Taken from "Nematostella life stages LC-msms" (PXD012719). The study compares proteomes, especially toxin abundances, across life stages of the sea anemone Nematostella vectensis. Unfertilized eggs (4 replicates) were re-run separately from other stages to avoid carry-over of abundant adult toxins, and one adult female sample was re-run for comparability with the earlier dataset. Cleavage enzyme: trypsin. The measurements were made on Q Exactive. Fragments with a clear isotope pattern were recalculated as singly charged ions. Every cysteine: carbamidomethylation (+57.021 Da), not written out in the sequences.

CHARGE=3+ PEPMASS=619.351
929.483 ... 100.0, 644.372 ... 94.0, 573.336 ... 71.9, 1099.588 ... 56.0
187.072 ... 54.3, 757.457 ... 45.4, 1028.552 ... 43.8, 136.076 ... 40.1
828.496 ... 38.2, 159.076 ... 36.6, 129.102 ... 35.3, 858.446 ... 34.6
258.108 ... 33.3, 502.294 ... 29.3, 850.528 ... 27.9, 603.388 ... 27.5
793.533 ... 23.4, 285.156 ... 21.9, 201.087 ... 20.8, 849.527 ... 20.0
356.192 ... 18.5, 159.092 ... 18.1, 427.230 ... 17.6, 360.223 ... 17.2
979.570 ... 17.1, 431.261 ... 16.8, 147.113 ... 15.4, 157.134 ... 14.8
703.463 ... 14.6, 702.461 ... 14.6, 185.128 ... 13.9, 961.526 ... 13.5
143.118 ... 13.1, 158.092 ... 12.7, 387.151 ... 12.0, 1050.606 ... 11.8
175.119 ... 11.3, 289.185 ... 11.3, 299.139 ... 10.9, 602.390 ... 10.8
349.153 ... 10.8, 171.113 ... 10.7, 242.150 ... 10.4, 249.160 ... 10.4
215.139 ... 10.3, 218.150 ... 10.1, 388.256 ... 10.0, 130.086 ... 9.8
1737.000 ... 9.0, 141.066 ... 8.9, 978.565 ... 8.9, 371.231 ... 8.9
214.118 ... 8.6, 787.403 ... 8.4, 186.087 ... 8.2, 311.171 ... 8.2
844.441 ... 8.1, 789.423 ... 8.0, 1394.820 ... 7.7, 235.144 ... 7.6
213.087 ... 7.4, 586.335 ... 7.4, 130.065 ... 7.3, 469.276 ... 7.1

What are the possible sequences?
KSWALGSGAAVALAAAAAAAK (confidence 0.99)

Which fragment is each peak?
y1-H2O+ (129.102), y1-NH3+ (130.086), int(LG-CO) (143.118), y1+ (147.113), int(AL-CO) (157.134), imm W (159.092), int(LG) (171.113), int(AL) (185.128), int(AAA) (214.118), y2+ (218.150), int(ALG) (242.150), b5-NH3++ (285.156), y3+ (289.185), y4+ (360.223), y5+ (431.261), y6+ (502.294), y7+ (573.336), b5+ (586.335), y8+ (644.372), y9+ (757.457), b8+ (787.403), y10+ (828.496), b9+ (858.446), b10+ (929.483), b11+ (1028.552), b12+ (1099.588)

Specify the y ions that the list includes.
y1, y2, y3, y4, y5, y6, y7, y8, y9 and y10.

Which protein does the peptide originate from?
NADH dehydrogenase [ubiquinone] 1 alpha subcomplex subunit 11 (NEMVEDRAFT_v1g247045, A7SS25), residues 109 to 129.

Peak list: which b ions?
b5, b8, b9, b10, b11 and b12.

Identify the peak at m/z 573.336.
m/z 573.336, ion y7+, the last 7 residues (AAAAAAK), charge 1+.